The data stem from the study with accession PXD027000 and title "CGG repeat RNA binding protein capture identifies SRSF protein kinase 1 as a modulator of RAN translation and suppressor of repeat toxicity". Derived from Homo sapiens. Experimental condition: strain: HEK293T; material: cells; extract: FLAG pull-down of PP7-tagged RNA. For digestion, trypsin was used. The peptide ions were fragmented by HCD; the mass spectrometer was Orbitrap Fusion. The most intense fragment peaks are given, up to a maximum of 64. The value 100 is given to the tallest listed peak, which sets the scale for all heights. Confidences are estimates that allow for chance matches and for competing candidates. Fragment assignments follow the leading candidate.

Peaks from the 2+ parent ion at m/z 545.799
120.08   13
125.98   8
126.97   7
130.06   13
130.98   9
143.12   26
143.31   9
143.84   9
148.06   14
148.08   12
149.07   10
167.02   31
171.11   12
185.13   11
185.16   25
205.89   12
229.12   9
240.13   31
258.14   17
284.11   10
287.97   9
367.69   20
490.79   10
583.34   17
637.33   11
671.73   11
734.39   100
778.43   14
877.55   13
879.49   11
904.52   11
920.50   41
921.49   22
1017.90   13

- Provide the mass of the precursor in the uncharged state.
  It is 1089.583 Da, since (m/z − 1.00728) × 2 gives that value.

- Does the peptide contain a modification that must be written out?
  Modified: yes (a heavy SILAC label on R10).

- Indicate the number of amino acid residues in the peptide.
  The peptide has 10 residues.

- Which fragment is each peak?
  m/z 185.13: y1 +R[Label:13C(6)15N(4)]
m/z 637.33: y5
m/z 734.39: y6 +P
m/z 367.69: y6++
m/z 171.11: b2 +AV
m/z 258.14: b3 +S
m/z 240.13: b3-H2O
m/z 143.12: a2
m/z 120.08: F immonium

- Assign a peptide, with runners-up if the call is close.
  AVSVPASFFR[Label:13C(6)15N(4)] - 0.98